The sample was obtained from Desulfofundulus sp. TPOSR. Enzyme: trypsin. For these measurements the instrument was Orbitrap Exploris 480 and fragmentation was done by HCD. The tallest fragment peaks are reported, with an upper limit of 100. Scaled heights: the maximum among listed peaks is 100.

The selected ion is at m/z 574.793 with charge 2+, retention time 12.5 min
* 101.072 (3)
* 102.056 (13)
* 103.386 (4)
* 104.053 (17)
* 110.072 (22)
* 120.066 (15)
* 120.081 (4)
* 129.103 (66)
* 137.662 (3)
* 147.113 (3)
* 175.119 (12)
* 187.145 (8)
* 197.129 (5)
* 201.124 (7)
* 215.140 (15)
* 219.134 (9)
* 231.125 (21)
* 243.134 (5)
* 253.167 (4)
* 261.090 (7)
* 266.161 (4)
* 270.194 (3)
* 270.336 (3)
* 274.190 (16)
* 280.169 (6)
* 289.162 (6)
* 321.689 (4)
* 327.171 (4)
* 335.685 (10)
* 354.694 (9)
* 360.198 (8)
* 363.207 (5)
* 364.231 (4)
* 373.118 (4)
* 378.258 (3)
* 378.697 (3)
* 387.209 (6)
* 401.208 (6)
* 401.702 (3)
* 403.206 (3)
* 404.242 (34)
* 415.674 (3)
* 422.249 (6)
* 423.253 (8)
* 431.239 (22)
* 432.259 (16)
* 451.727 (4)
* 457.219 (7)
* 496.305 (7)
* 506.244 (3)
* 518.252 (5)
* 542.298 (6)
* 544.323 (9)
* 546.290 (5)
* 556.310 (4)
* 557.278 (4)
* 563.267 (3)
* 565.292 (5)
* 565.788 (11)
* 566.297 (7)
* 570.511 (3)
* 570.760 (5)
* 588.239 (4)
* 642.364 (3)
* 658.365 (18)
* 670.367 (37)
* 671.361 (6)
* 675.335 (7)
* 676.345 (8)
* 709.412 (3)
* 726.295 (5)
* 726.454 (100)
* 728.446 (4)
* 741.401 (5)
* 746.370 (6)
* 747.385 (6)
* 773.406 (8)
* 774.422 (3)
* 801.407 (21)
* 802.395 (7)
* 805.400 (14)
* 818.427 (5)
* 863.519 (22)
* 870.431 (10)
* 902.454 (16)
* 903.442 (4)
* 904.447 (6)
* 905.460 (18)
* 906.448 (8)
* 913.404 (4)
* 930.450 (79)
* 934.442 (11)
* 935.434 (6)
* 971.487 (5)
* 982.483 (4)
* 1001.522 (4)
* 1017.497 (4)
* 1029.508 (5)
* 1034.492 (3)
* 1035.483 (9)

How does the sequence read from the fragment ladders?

Charge 2+ and m/z 574.793 put the neutral mass of the precursor at 1147.571 Da.

y series | from C-terminus | start H2O + H+ (19.018):
y1 175.119: +156.101 = R
y2 289.162: +114.043 = N
y3 360.198: +71.036 = A
y4 431.239: +71.041 = A
y5 544.323: +113.084 = L/I
y6 658.365: +114.042 = N
y7 805.400: +147.035 = M(+15.99)
y8 934.442: +129.042 = E
y9 1035.483: +101.041 = T
Gap between the last y ion and the whole peptide (MH+): 113.10 = L/I

The matched peptide is ITEM[+15.9949]NLAANR, calculated mass 1147.566 Da. The masses do not tell L from I, so that choice is not read from the ladders.

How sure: high
Matched peaks: Imm-E 102.056, Imm-M 104.053, y1 175.119, a2 187.145, b2-H2O 197.129, b2 215.140, y2 289.162, y3 360.198, y7++ 403.206, y4 431.239, y9++ 518.252, y5 544.323, parent-H2O++ 565.788, b5-NH3 588.239, y6 658.365, y7-CH4SO 741.401, y7 805.400, y8 934.442, y9-CH4SO 971.487, y9-H2O 1017.497, y9 1035.483